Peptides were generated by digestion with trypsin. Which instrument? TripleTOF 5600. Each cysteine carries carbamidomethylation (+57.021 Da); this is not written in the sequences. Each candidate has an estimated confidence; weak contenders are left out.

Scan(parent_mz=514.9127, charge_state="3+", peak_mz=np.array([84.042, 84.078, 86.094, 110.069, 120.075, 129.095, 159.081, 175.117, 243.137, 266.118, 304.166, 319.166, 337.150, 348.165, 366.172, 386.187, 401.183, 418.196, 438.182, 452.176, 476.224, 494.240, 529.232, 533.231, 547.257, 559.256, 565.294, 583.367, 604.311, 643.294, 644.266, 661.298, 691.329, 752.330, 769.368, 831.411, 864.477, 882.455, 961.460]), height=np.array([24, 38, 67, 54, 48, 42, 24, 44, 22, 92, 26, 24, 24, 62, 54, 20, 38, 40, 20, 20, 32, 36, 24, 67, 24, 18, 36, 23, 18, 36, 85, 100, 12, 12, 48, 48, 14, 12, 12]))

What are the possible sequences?
EVHQAFGLQDNER
P(correct): 99%

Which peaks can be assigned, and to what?
L/I immonium 86.09
H immonium 110.07
y_1 175.12
y_2 304.17
b_3-H2O 348.17
b_3 366.17
y_3-NH3 401.18
b_4-H2O 476.22
b_4 494.24
y_4 533.23
b_5-H2O 547.26
y_5-H2O 643.29
y_5-NH3 644.27
y_5 661.30
b_7-NH3 752.33
b_7 769.37
y_7 831.41
b_8 882.46
y_8-NH3 961.46

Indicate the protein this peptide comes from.
Putative NAD(P)H nitroreductase YfhC (yfhC, O31571), residues 153 to 165.

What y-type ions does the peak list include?
y1, y2, y4, y5 and y7.

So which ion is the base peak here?
m/z 661.298 is labelled y_5, which refers to the last 5 residues (QDNER), charge 1+.